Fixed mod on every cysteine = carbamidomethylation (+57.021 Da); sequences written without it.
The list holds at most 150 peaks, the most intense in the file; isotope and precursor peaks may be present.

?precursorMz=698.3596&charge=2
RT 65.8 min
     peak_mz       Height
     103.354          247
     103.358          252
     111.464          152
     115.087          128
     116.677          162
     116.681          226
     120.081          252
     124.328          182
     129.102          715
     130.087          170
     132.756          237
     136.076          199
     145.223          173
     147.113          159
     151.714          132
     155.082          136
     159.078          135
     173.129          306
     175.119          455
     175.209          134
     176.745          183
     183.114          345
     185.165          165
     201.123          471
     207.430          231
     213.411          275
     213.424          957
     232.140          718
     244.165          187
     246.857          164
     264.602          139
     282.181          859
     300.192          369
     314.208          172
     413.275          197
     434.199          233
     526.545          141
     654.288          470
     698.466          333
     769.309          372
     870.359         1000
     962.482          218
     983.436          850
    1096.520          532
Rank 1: VTVLLTDGYSN[Deamidated]GR
Confidence in the match: 0.98
Other possibilities: nothing close
Chemical formula: C60H98N16O22
Precursor error: +0.3 ppm
Matched intensity: 53%
Bond coverage: 9 of 12
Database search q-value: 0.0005
Protein: Hedgehog protein (FAT4, A0A2B4SLS5)
Organism: Stylophora pistillata
Residues whose order the peaks leave open: V1-T2, G8-Y9, S10-N11
Ion assignments: 175.119 y(1), 232.140 y(2), 434.199 y(4), 654.288 y(6), 769.309 y(7), 870.359 y(8), 983.436 y(9), 1096.520 y(10), 201.123 b(2), 300.192 b(3), 413.275 b(4), 183.114 b(2)-H2O, 282.181 b(3)-H2O, 173.129 a(2), 314.208 int. TVL, 136.076 immonium Y

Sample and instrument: Biological source: Stylophora pistillata. The sample: material: skeleton (cleaned skeletal powder); treatment: BS3 cross-linking; extract: EDTA-soluble skeletal organic matrix. The digesting enzyme was trypsin. MS used: Q Exactive HF.